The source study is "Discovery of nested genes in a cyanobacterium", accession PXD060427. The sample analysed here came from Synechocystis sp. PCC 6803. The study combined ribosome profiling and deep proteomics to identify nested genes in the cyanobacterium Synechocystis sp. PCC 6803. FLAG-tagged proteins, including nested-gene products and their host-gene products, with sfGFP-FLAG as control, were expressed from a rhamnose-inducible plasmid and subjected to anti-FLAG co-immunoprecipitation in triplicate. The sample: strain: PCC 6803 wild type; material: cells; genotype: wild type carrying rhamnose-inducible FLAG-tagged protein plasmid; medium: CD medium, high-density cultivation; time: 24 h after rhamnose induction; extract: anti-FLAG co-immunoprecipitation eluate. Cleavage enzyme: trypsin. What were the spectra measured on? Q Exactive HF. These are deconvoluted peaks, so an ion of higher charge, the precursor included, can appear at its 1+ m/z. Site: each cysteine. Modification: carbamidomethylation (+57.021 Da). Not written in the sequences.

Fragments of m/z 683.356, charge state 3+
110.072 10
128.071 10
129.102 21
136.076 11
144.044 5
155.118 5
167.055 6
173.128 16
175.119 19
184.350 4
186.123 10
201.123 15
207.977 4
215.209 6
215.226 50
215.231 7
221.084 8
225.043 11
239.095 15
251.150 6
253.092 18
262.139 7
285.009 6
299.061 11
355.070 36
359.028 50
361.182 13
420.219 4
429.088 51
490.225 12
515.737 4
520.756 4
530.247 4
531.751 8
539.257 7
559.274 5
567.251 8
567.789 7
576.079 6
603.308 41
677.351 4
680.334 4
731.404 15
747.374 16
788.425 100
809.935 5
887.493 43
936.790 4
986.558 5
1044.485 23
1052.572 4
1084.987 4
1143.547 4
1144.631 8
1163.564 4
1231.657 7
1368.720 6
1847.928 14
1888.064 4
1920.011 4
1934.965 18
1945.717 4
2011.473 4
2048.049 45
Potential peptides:
  LSGGDHLHSGTVVGKLEGER [99%]
Formula: C86H142N28O30
Calculated mass: 2047.0447 Da
Matched intensity: 54%
Backbone bonds with an ion: 15 of 19
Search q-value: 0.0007
Protein: Ribulose bisphosphate carboxylase large chain (cbbL, P54205)
Protein positions: 315-334
Species: Synechocystis sp.
Observed mass: 2047.046 Da
Residues the ladder does not order: G3-D5, G10-T11, G18-E19
Ion assignments: 788.425 (y7), 2048.049 (precursor), 887.493 (y8), 603.308 (y5), 1044.485 (b11-H2O), 175.119 (y1), 253.092 (internal DH), 1934.965 (y19), 173.128 (a2), 201.123 (b2), 731.404 (y6), 1847.928 (y18), 361.182 (y3), 490.225 (y4), 186.123 (internal GK), 110.072 (imm H), 531.751 (b11++), 567.251 (b6), 1144.631 (y11), 539.257 (a6), 1231.657 (y12), 1368.720 (y13), 251.150 (internal HL), 986.558 (y9), 809.935 (y15++), 680.334 (b7), 677.351 (precursor-H2O+++), 1143.547 (b12-H2O)